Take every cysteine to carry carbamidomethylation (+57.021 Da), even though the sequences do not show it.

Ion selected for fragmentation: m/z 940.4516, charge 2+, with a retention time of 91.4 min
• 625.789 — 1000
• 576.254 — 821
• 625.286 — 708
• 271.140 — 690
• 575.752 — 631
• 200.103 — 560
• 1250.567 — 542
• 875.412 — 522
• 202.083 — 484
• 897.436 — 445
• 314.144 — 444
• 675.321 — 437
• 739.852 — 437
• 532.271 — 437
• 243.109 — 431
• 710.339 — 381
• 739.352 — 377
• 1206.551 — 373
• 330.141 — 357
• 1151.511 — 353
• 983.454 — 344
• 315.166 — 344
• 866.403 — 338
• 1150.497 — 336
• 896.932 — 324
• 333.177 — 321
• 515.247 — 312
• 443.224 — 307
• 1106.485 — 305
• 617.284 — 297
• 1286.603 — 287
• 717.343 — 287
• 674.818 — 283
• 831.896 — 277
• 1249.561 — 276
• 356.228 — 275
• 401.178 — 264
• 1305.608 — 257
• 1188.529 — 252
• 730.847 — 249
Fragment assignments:
333.177,y3
532.271,y6
200.103,b2
271.140,b3
1150.497,b10
1249.561,b11
315.166,y3-H2O
443.224,y5-H2O
515.247,y6-NH3
243.109,internal GAN
314.144,internal AGAN
330.141,internal GANS
Suggested sequence: QAAITQELLEVVAGANSL and an iron(III) ion in place of three protons (+52.911 Da), position not fixed by the fragments
Confidence: low, 40%
Close rivals: none
Measured neutral mass: 1878.889 Da

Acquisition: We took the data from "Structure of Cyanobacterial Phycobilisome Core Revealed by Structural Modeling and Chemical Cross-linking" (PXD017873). The sample analysed here came from Synechocystis sp. PCC 6803 substr. GT-S. Recorded for this sample: treatment: BS3 chemical cross-linking. Protease for the digest: trypsin. Data acquired on Q Exactive HF.